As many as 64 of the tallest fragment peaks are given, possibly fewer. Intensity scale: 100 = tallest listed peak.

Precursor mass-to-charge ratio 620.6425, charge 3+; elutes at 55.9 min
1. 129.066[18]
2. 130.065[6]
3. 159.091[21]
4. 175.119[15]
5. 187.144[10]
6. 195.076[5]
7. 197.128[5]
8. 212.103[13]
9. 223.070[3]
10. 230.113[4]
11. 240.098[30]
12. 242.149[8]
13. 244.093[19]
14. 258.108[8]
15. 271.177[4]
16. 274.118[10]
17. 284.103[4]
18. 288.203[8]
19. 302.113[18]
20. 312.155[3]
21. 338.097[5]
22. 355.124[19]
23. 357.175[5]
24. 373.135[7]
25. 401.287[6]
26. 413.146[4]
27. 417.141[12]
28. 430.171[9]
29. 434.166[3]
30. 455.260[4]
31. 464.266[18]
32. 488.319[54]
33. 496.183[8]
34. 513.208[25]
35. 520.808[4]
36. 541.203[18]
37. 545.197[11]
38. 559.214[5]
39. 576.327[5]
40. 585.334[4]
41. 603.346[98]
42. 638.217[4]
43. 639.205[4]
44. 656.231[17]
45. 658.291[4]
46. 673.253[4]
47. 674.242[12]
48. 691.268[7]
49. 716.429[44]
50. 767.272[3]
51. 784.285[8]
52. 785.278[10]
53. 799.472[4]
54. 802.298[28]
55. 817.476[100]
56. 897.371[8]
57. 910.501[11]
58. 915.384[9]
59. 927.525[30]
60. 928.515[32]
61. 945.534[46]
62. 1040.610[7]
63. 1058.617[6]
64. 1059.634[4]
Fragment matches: 175.119 = y1 | 288.203 = y2 | 401.287 = y3 | 488.319 = y4 | 603.346 = y5 | 716.429 = y6 | 817.476 = y7 | 945.534 = y8 | 1058.617 = y9 | 258.108 = b2 | 373.135 = b3 | 559.214 = b4 | 674.242 = b5 | 802.298 = b6 | 915.384 = b7 | 271.177 = y2-NH3 | 585.334 = y5-H2O | 799.472 = y7-H2O | 927.525 = y8-H2O | 928.515 = y8-NH3 | 464.266 = y8-H2O^2+ | 1040.610 = y9-H2O | 520.808 = y9-H2O^2+ | 240.098 = b2-H2O | 355.124 = b3-H2O | 541.203 = b4-H2O | 656.231 = b5-H2O | 784.285 = b6-H2O | 785.278 = b6-NH3 | 897.371 = b7-H2O | 230.113 = a2 | 242.149 = int(QI) | 244.093 = int(QD) | 274.118 = int(DW-CO) | 302.113 = int(DW) | 357.175 = int(DQI) | 417.141 = int(DWD) | 430.171 = int(QDW) | 545.197 = int(QDWD) | 159.091 = W immonium
Peptide call: EQDWDQIQTIDSLLR, high
Formula: C80H126N22O29 | Monoisotopic mass: 1858.9061 Da | Precursor error: -0.2 ppm | Share of listed intensity explained: 83% | Backbone bonds with an ion: 13 of 14 | From protein: AMMECR1-like protein (AMMECR1L, Q6DCA0) | Taxon: Homo sapiens | Measured neutral mass: 1858.906 Da

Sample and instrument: The sample was taken from Homo sapiens. Enzymatic digestion was performed using trypsin. MS/MS fragmentation: HCD.